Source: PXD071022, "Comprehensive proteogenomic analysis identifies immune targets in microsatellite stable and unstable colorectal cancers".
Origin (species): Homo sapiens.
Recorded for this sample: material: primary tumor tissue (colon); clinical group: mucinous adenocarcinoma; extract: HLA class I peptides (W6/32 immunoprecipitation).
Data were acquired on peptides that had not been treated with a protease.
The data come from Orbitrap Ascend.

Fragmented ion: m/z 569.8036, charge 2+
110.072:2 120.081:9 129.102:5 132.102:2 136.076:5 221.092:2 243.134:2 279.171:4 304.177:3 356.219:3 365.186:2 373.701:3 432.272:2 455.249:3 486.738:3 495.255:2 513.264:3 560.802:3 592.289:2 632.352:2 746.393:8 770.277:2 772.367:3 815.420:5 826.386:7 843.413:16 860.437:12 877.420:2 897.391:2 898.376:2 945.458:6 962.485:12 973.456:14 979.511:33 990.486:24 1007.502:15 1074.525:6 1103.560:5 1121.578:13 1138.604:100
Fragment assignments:
y1	132.102
y2	279.171
b2	304.177
b3	432.272
b5	632.352
b6	746.393
b6++	373.701
b7	860.437
b8	1007.502
b6-NH3++	365.186
b7-NH3	843.413
b8-NH3	990.486
b8-H2O++	495.255
a8	979.511
prec-H2O++	560.802
prec	1138.604
F immonium	120.081
Possible peptides:
1. RFKEANNFL (firm)
Calculated monoisotopic mass: 1137.5931 Da
Matched intensity: 69%
Bonds covered: 6 of 8
Protein: Large ribosomal subunit protein uL30 (RPL7, P18124)
Order taken from the database: R1-F2, E4-A5